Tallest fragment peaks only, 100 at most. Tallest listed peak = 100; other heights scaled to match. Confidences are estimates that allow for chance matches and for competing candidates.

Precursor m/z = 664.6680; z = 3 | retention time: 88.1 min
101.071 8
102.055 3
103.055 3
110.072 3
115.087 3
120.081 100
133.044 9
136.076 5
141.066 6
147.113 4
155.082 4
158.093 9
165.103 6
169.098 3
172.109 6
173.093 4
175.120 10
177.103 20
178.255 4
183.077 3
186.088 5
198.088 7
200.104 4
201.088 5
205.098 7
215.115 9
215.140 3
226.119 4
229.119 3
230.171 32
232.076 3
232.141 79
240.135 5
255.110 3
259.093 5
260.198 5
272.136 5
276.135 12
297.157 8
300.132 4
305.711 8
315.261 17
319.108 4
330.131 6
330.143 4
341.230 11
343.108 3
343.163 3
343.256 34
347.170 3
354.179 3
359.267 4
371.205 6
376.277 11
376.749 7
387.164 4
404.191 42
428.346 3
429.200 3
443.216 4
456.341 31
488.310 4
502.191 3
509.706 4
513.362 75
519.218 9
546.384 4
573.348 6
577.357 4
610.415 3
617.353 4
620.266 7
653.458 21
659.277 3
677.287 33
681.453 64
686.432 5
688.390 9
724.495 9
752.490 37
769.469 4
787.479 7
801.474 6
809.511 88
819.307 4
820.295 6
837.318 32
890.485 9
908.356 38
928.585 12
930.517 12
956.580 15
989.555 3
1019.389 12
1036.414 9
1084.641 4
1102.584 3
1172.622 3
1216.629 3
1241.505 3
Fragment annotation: 101.071 imm Q, 120.081 imm F, 133.044 imm C(cam), 155.082 int(GP), 158.093 y1-NH3+, 169.098 int(PA), 172.109 int(QA-CO), 175.120 y1+, 177.103 int(GF-CO), 200.104 int(QA), 205.098 int(GF), 215.115 y2-NH3+, 226.119 int(GPA), 230.171 intact tag, 232.076 int(AC[Carbamidomethyl]), 232.141 y2+, 240.135 int(PAA), 276.135 int(FQ), 297.157 int(GPAA), 315.261 a1+, 319.108 int(C[Carbamidomethyl]GT), 330.143 y3-NH3+, 343.256 b1+, 347.170 y3+, 387.164 y4-NH3+, 404.191 y4+, 428.346 a2+, 456.341 b2+, 502.191 y5-NH3+, 509.706 y10-H2O++, 513.362 b3+, 519.218 y5+, 610.415 b4+, 620.266 y6+, 653.458 a5+, 659.277 y7-H2O+, 677.287 y7+, 681.453 b5+, 724.495 a6+, 752.490 b6+, 809.511 b7+, 819.307 y8-H2O+, 820.295 y8-NH3+, 837.318 y8+, 908.356 y9+, 928.585 a8+, 956.580 b8+, 1019.389 y10-NH3+, 1036.414 y10+, 1084.641 b9+
Candidate: [TMT6plex]-ILGPAAGFQAC[Carbamidomethyl]GTDGDGR [near certain, 99%]
Modifications: a TMT 6/10/11-plex tag on the N-terminus and carbamidomethylation on C11
Calculated mass: 1990.9734 Da
Mass error: +4.4 ppm
Matched intensity: 80%
Bond coverage: 17 of 17
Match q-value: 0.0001
Order taken from the database: none

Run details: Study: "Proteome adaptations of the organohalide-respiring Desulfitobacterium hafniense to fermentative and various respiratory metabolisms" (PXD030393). The sample material stems from Desulfitobacterium hafniense DCB-2. Sample conditions: strain: DCB-2; material: cells; extract: OFF-Gel peptide fraction; fraction: 01. The protease here was trypsin. Fragmentation: HCD; instrument: Orbitrap Fusion Lumos.